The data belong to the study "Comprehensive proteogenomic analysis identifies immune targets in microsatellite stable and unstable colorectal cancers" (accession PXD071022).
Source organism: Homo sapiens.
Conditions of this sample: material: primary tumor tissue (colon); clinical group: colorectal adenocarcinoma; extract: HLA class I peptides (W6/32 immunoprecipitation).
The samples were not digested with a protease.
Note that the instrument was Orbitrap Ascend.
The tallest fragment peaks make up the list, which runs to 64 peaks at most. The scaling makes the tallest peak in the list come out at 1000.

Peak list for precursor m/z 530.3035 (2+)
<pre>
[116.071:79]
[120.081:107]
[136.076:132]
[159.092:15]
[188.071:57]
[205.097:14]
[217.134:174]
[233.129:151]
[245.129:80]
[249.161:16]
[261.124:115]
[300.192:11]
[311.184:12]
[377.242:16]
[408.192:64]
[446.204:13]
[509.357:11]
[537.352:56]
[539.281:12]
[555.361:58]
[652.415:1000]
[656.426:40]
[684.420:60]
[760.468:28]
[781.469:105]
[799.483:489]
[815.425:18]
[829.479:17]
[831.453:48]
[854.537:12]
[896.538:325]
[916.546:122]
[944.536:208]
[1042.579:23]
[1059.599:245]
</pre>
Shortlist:
1. YPFPGRLLP (99%)
PTMs: none | Molecular formula: C53H78N12O11 | Theoretical neutral mass: 1058.5913 Da | Mass error: +1.1 ppm | Share of listed intensity explained: 88% | Cleavages seen: 6 of 8 | Observed mass: 1058.592 Da | Order not shown by the fragments: G5-L7
Identified fragments:
y1	116.071
y5	555.361
y6	652.415
y7	799.483
y8	896.538
b2	261.124
b3	408.192
b7	831.453
b8	944.536
a2	233.129
a8	916.546
parent	1059.599
int(PF-CO)	217.134
int(PF)	245.129
int(PGR)	311.184
int(PGRLL)	537.352
imm F	120.081
imm Y	136.076